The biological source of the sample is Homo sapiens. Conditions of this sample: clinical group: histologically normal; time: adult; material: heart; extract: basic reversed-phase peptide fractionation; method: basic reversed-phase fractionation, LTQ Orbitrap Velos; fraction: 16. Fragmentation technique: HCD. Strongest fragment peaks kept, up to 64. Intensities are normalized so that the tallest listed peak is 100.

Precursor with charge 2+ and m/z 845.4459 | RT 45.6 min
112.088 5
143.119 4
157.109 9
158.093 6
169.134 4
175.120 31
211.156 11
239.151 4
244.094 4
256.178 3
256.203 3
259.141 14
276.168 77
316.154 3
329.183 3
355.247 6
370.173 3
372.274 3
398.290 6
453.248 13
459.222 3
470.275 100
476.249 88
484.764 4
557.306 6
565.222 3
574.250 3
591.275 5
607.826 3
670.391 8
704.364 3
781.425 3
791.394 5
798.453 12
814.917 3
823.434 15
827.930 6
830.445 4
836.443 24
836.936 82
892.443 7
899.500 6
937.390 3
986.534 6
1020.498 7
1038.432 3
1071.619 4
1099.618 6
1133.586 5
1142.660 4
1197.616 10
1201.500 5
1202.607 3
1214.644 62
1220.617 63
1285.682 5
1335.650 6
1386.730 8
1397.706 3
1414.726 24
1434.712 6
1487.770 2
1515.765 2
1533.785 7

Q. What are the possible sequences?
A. RVVDSLQTSLDAETR
Confidence: 99%

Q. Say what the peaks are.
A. b4+ (470.28) | y4+ (476.25) | prec-NH3++ (836.94) | y2+ (276.17) | y11+ (1220.62) | b11+ (1214.64) | y1+ (175.12) | prec-H2O++ (836.44) | b13+ (1414.73) | y2-NH3+ (259.14) | b4-NH3+ (453.25) | b7+ (798.45) | b11-NH3+ (1197.62) | y1-H2O+ (157.11) | b6+ (670.39) | a13+ (1386.73) | y8+ (892.44) | y14+ (1533.79) | y9+ (1020.50) | b3+ (355.25) | b9+ (986.53) | y12+ (1335.65) | y13+ (1434.71) | b10+ (1099.62) | b5+ (557.31) | b8+ (899.50) | y1-NH3+ (158.09) | b12+ (1285.68) | y10+ (1133.59) | y7+ (791.39) | immonium R-NH3 (112.09) | y5+ (591.28) | b2-NH3+ (239.15) | b9-H2O++ (484.76) | a10+ (1071.62) | y4-NH3+ (459.22) | int. SLQ (329.18) | b2+ (256.18) | y5-NH3+ (574.25) | b7-NH3+ (781.43) | y11-H2O+ (1202.61) | b11++ (607.83) | int. DSL (316.15) | b13-NH3+ (1397.71) | y6+ (704.36) | a14+ (1487.77) | b14+ (1515.77)

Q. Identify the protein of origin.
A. Myosin-6 (MYH6, P13533), residues 1594 to 1608; number of other genes with the same peptide: 1.

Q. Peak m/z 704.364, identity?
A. m/z 704.364 is labelled y6+, which refers to the last 6 residues (LDAETR), charge 1+.

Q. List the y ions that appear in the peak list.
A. y1, y2, y4, y5, y6, y7, y8, y9, y10, y11, y12, y13 and y14.